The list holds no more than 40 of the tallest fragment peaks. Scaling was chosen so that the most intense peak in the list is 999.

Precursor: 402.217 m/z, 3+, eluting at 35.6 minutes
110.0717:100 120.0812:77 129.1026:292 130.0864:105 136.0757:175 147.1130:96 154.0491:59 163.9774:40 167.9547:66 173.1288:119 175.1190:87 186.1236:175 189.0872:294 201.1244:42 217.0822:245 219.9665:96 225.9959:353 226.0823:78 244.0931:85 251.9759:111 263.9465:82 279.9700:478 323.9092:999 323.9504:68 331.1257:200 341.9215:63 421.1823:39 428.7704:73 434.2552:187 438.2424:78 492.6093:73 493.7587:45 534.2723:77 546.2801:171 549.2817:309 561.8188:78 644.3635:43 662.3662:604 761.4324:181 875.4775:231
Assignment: LSENVIDRMK
Match confidence: very high, 99%
Not ruled out: none in contention
Modified residues: none; Backbone bonds with an ion: 8 of 9; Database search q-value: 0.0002; From protein: MICOS complex subunit MIC19 (CHCHD3, Q9NX63); Location: 28-37; Neutral mass: 1203.629 Da; Residues the ladder does not order: R8-M9
Peak labels:
147.1130 y1
434.2552 y3
549.2817 y4
662.3662 y5
761.4324 y6
875.4775 y7
438.2424 y7^2
546.2801 y9^2
201.1244 b2
129.1026 y1-H2O
130.0864 y1-NH3
493.7587 y8-H2O^2
173.1288 a2
331.1257 internal-SEN

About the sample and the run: Material from Homo sapiens was analysed. Sample details: run type: fraction series; material: kidney cortex biopsy, pooled; fraction: gel slice 19. Cleaved with trypsin. Instrument used: Q Exactive HF.